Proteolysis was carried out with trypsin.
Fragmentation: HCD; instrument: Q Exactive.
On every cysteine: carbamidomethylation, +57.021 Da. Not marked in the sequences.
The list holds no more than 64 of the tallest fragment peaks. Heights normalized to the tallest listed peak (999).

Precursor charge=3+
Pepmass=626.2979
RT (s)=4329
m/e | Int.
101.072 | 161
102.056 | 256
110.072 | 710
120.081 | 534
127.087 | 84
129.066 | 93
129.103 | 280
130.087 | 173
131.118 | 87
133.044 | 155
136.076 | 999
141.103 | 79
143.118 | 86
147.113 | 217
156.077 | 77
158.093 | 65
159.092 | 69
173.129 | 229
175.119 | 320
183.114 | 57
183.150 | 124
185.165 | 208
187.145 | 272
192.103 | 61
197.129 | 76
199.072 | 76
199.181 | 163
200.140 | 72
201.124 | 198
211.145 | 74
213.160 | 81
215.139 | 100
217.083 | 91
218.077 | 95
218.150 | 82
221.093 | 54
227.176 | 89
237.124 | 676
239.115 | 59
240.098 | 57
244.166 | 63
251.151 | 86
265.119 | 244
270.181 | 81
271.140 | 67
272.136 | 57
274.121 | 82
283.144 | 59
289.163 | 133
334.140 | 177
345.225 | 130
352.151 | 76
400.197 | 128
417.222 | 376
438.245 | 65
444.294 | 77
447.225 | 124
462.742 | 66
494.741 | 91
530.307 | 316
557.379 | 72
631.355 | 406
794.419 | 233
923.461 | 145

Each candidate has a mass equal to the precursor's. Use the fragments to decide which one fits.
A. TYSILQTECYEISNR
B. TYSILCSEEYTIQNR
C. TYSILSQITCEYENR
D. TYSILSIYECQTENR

B, that is, TYSILCSEEYTIQNR. In terms of matched b and y ions, the counts are 4 for A, 9 for B, 4 for C and 4 for D.

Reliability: firm
Peak identities: 175.12 [y1], 289.16 [y2], 417.22 [y3], 530.31 [y4], 631.36 [y5], 794.42 [y6], 923.46 [y7], 265.12 [b2], 352.15 [b3], 158.09 [y1-NH3], 272.14 [y2-NH3], 400.20 [y3-NH3], 334.14 [b3-H2O], 447.23 [b4-H2O], 237.12 [a2], 173.13 [internal-SI-CO], 183.11 [internal-SI-H2O], 187.15 [internal-TI-CO], 197.13 [internal-TI-H2O], 199.07 [internal-SE-H2O], 199.18 [internal-IL-CO], 201.12 [internal-SI], 215.14 [internal-TI], 217.08 [internal-SE], 227.18 [internal-IL], 274.12 [internal-LC], 101.07 [imm Q], 102.06 [imm E], 133.04 [imm C(cam)], 136.08 [imm Y]